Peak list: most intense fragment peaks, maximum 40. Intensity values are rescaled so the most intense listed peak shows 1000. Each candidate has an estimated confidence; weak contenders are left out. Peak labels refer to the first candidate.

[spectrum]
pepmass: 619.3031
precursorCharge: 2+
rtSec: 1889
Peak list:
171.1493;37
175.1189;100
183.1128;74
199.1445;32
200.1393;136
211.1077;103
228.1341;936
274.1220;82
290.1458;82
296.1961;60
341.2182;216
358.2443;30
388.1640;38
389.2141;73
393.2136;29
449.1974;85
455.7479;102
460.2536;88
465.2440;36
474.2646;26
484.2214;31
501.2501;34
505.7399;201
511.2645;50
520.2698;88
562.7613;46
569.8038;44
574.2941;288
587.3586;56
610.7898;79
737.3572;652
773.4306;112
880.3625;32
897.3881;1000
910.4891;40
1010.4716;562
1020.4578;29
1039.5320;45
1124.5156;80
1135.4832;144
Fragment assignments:
  175.1189 y1
  200.1393 a2
  211.1077 b2-17
  228.1341 b2
  274.1220 int(IC[+57.0215])
  290.1458 y2
  341.2182 b3
  388.1640 int(NIC[+57.0215])
  389.2141 y3
  449.1974 y7^2
  460.2536 y4
  484.2214 b4-17
  501.2501 b4
  505.7399 y8^2
  562.7613 y9^2
  574.2941 y5
  610.7898 parent-17^2
  737.3572 y6
  880.3625 y7-17
  897.3881 y7
  1010.4716 y8
  1124.5156 y9
Peptide call: LNIC[+57.0215]YNAVDR
Confidence: 99%
Lower-ranked matches: n/a
Modified residues: carbamidomethylation on C4
Molecular formula: C52H84N16O17S
Calculated monoisotopic mass: 1236.5921 Da
Error: -0.4 ppm
Bond coverage: 9 of 9
Neutral mass: 1236.592 Da
Order not shown by the fragments: none
Likely co-fragmented peptide: VVEHWIEVAR, 2+, precursor 619.34. Ions: b2 199.1445, b4 465.2440, y4 474.2646, y6 773.4306, y7 910.4891, y8 1039.5320

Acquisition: Recorded for this sample: run type: standard. The peptide ions were fragmented by HCD. The peptides are synthetic standards.